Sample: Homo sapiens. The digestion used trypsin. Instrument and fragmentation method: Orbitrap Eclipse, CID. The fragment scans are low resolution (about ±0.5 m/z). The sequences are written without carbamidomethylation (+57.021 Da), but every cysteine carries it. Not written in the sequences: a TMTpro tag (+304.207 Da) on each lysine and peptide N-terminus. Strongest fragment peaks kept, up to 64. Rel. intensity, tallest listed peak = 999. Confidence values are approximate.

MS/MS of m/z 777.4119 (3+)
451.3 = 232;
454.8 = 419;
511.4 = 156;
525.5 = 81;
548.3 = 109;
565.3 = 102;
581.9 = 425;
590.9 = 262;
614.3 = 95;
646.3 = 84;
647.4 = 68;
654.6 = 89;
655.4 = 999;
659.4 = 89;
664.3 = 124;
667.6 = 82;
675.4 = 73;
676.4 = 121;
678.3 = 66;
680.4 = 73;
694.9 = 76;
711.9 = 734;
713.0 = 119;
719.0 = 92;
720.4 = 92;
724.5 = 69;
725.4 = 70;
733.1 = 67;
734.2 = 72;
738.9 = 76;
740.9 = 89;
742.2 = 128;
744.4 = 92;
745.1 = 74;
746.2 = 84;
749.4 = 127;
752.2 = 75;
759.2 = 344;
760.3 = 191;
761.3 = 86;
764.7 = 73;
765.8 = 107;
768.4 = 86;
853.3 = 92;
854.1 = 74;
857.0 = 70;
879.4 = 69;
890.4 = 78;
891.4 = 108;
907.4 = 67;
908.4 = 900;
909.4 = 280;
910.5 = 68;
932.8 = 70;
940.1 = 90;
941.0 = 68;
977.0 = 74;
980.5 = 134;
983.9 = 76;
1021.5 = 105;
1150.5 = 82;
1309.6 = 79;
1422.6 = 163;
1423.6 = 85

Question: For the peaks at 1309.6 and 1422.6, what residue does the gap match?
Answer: Difference 113.0, in line with leucine or isoleucine (L/I) (residue mass 113.1).

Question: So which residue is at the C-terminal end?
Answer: K, that is, lysine.

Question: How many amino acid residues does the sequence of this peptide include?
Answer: A total of 16 residues.

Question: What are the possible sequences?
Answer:
- GGFGEVESIELPMDNK | secure

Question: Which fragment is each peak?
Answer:
451.3  y1
454.8  y5(2+)
511.4  y6(2+)
525.5  b8-H2O(2+)
548.3  b3-H2O or y2-NH3
565.3  y2
581.9  b9-H2O(2+)
590.9  b9(2+)
646.3  b10-H2O(2+)
655.4  b10(2+)
680.4  y3
711.9  b11(2+)
890.4  y5-H2O
891.4  y5-NH3
908.4  y5
909.4  y5 M+1
980.5  b7
1021.5  y6
1150.5  y7
1309.6  b10
1422.6  b11
1423.6  b11 M+1